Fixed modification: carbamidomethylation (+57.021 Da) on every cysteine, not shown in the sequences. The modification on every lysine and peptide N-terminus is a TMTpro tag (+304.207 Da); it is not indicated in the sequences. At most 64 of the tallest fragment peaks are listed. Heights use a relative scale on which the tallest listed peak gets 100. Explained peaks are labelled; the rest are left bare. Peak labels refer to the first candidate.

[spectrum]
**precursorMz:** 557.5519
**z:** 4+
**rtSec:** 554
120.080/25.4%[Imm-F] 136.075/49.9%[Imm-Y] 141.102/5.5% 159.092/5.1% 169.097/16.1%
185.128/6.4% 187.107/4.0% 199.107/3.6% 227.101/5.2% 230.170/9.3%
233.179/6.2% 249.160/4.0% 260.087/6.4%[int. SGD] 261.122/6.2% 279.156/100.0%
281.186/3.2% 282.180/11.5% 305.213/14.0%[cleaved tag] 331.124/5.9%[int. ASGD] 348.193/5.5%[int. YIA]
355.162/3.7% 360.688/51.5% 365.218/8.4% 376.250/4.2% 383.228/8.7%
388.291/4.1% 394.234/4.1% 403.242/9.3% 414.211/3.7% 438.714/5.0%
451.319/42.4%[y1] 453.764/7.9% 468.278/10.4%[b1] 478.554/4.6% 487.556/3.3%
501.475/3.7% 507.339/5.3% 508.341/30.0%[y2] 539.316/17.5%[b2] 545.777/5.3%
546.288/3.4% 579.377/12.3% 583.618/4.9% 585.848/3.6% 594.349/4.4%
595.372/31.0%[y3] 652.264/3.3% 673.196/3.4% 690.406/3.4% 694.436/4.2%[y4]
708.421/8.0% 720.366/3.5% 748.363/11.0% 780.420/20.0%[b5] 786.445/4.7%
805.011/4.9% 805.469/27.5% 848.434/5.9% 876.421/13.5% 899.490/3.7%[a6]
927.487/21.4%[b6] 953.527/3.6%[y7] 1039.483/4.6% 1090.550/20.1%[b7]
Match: YAPSGFYIASGDVSGK 0.99
Backbone bonds with an ion: 10 of 15
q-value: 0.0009

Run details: organism=Homo sapiens. Experimental condition: run type: fraction series; material: spinal cord tissue; extract: high-pH reversed-phase peptide fraction; fraction: 06. The proteins were cleaved with trypsin. Fragmentation was carried out by HCD, with Orbitrap Astral as the instrument.